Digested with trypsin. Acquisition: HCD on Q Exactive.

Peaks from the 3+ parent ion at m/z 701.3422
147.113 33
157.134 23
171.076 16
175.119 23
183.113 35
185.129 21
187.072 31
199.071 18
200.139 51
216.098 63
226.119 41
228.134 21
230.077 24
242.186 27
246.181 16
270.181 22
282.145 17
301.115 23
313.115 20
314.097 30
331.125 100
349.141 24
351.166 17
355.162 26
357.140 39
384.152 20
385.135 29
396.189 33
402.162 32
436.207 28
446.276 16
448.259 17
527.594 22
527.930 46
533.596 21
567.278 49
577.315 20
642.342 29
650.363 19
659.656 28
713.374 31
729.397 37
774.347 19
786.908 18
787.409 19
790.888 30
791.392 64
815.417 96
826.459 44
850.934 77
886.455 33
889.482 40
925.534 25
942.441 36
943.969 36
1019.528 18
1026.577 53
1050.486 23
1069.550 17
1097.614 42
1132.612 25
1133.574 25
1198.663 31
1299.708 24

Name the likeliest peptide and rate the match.
TNDAAGDGTTTATVLAH(+57.02)AMVK
Confidence: high

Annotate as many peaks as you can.
147.11  y1+
246.18  y2+
448.26  y4+
642.34  y5+
713.37  y6+
826.46  y7+
925.53  y8+
1026.58  y9+
1097.61  y10+
1198.66  y11+
1299.71  y12+
650.36  y12++
729.40  y14++
786.91  y15++
815.42  y16++
850.93  y17++
886.46  y18++
943.97  y19++
216.10  b2+
331.13  b3+
402.16  b4+
199.07  b2-NH3+
313.12  b3-H2O+
314.10  b3-NH3+
384.15  b4-H2O+
385.14  b4-NH3+
157.13  int LA-CO
185.13  int LA
187.07  int DA
230.08  int ND
301.12  int NDA
787.41  y15++ isotope

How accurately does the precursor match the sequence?
Calculated m/z 701.3443 implies an error of -3.0 ppm.